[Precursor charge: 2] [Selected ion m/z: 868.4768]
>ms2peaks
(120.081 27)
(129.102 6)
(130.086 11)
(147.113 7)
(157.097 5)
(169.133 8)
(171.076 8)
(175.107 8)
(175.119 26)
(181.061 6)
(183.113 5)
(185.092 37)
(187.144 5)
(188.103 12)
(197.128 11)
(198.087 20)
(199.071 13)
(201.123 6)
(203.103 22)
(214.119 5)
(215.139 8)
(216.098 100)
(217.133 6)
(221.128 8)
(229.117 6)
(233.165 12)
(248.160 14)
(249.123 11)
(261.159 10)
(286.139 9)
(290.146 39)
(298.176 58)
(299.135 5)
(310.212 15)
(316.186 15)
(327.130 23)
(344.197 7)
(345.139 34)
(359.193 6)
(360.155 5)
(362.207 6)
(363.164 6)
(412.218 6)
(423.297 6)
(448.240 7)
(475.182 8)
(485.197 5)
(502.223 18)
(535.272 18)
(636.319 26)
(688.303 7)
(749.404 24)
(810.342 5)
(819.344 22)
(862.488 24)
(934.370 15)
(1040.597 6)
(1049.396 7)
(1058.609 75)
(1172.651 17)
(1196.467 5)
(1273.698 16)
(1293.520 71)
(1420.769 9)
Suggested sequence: TTLFTNPVLLTSAETK (confidence 99%)
Modified residues: none
Precursor mass error: -0.8 ppm
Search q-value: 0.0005
Neutral mass: 1734.939 Da
Order taken from the database: P7-V8, A13-E14
Fragment matches:
216.10 → int. TN
1058.61 → y10
298.18 → b3-H2O
185.09 → b2-H2O
120.08 → immonium F
636.32 → y6
749.40 → y7
862.49 → y8
203.10 → b2
198.09 → int. TN-H2O
535.27 → y5
1172.65 → y11
1273.70 → y12
316.19 → b3
310.21 → int. PVL
248.16 → y2
233.17 → int. LF-CO
188.10 → int. TN-CO
249.12 → int. FT
197.13 → int. PV
130.09 → y1-NH3
261.16 → int. LF
1420.77 → y13
169.13 → int. PV-CO
221.13 → int. FT-CO
215.14 → int. TL
175.11 → a2
448.24 → y4
344.20 → int. TLF-H2O
147.11 → y1
129.10 → y1-H2O
362.21 → int. TLF
412.22 → int. TNPV
363.16 → int. FTN
1040.60 → y10-H2O
359.19 → y3-H2O
423.30 → int. PVLL
187.14 → int. TL-CO

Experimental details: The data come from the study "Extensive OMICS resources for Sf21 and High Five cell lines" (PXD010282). Organisms in this study: Spodoptera frugiperda and Trichoplusia ni. Sample details: strain: Sf21; material: cells; extract: tryptic peptides, high pH reversed-phase prefractionated; method: MaxQuant Andromeda peak list, HCD FTMS. The proteins underwent trypsin digestion. Peaks come from MaxQuant's processed lists, in which most multiply charged fragments are given as 1+.